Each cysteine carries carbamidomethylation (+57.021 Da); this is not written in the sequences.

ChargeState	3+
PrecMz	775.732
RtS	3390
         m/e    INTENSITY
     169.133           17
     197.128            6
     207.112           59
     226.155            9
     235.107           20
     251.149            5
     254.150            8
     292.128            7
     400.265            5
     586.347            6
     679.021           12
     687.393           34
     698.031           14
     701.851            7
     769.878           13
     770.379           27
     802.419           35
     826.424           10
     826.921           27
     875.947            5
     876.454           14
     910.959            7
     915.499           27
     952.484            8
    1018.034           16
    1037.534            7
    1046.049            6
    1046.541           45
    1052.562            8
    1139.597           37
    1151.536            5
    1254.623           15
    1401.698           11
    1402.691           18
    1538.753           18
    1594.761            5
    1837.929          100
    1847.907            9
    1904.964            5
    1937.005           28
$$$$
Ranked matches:
* AYGPVSVIHFDSHLDTWRPK (99%)
Elemental formula: C108H157N29O29 | Theoretical neutral mass: 2324.1702 Da | Explained intensity: 73% | Bond coverage: 16 of 19 | Source protein: agmatinase (SMACR_04037, A0A8S8ZX87) | Residues: 197-216 | Neutral mass: 2324.174 Da | Order not fixed by the main ion series: A1-Y2, R18-K20
Peak assignments: 400.265 -> y3 +RPK | 586.347 -> y4 +W | 687.393 -> y5 +T | 802.419 -> y6 +D | 915.499 -> y7 +L | 1052.562 -> y8 +H | 1139.597 -> y9 +S | 1254.623 -> y10 +D | 1401.698 -> y11 +F | 1538.753 -> y12 +H | 769.878 -> y12 2+ | 826.424 -> y13 2+ +I | 875.947 -> y14 2+ +V | 1837.929 -> y15 +S | 1937.005 -> y16 +V | 1046.049 -> y18 2+ +GP | 235.107 -> b2 +AY | 292.128 -> b3 +G | 226.155 -> y2-H2O | 910.959 -> y15-NH3 2+ | 1037.534 -> y18-NH3 2+ | 207.112 -> a2 | 169.133 -> int(PV-CO) | 197.128 -> int(PV) | 251.149 -> int(IH) | 254.150 -> int(GPV) | 1402.691 -> y11 M+1

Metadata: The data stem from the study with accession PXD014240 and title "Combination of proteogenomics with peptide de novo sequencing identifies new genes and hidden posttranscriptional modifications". The sample is from Sordaria macrospora. Recorded for this sample: strain: R19027 (wild type); genotype: wild type; genome: PRJNA391581; material: mycelium; time: 7 days; medium: BMM liquid medium; method: trypsin digestion, pH 8. The digestion used trypsin.